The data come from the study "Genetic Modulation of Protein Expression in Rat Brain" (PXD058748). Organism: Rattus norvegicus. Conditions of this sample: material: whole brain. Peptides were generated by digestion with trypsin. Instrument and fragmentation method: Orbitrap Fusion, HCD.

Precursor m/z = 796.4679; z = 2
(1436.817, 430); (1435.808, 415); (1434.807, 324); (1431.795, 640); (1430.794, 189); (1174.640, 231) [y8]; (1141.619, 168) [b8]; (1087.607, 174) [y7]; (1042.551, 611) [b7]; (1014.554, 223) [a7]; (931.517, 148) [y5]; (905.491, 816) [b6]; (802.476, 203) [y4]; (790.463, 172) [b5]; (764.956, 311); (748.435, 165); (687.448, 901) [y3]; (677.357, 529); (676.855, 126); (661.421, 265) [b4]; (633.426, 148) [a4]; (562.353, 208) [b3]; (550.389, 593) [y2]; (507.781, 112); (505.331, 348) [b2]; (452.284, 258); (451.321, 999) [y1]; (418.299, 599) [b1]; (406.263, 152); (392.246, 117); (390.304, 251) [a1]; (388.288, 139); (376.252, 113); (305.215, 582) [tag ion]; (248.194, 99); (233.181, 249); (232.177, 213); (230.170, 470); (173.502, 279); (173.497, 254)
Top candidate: (+304.21)-LSGVEDHVK(+304.21) (99%)
Modified residues: a TMTpro tag on the N-terminus and a TMTpro tag on K9
Molecular formula: C58[13C]14H120N14[15N]4O21
Share of listed intensity explained: 58%
Cleavages seen: 8 of 8
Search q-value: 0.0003
Observed mass: 1590.921 Da
Order not fixed by the main ion series: none